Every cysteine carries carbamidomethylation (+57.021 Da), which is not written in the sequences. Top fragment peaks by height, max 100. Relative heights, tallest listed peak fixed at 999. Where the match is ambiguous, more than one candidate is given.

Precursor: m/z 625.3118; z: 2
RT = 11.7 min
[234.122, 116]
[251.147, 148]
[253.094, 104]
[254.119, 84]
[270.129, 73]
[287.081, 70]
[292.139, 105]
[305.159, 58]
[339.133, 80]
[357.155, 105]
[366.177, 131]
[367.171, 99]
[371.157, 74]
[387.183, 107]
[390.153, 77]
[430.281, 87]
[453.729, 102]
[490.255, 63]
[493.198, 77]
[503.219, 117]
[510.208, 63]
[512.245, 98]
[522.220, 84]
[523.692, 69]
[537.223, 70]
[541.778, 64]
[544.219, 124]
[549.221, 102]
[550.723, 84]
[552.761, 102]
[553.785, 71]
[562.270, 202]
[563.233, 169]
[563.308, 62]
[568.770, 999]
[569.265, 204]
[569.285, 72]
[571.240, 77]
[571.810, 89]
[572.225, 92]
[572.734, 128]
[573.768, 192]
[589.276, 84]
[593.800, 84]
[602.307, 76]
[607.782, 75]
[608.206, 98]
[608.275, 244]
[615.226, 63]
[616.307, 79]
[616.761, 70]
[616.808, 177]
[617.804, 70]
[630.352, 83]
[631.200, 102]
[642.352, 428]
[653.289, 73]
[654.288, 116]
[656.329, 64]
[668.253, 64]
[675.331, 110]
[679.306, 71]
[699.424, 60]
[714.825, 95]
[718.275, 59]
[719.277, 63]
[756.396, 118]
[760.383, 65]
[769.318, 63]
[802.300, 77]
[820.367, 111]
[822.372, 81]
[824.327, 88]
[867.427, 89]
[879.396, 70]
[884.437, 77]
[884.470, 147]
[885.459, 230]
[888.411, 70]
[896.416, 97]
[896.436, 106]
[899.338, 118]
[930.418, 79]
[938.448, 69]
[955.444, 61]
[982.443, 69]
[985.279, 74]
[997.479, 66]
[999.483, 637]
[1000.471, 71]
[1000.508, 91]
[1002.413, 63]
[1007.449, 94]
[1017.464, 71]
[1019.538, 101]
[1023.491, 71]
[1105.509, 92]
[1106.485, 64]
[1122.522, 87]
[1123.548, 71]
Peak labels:
| m/z | ion |
|---|---|
| 430.281 | y4 |
| 642.352 | y6 |
| 756.396 | y7 |
| 884.470 | y8 |
| 999.483 | y9 |
| 568.770 | y10^2+ |
| 251.147 | b2 |
| 366.177 | b3 |
| 608.275 | b5 |
| 820.367 | b7 |
| 867.427 | y8-NH3 |
| 982.443 | y9-NH3 |
| 616.307 | parent-H2O^2+ |
| 616.808 | parent-NH3^2+ |
Leading candidate: LHDQNPDAALR, probability 99%
PTMs: none
Theoretical neutral mass: 1248.6211 Da
Mass error: -9.6 ppm
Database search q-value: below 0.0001
Protein match: Coatomer subunit epsilon (COPE, O14579)
Species: Homo sapiens
Neutral mass: 1248.609 Da
Cleavage: one end was not made by the enzyme

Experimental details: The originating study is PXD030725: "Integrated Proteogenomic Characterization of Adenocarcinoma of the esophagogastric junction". Organism(s): Homo sapiens. Experimental condition: material: esophagogastric junction tissue. The digesting enzyme was trypsin. Measured on autoflex.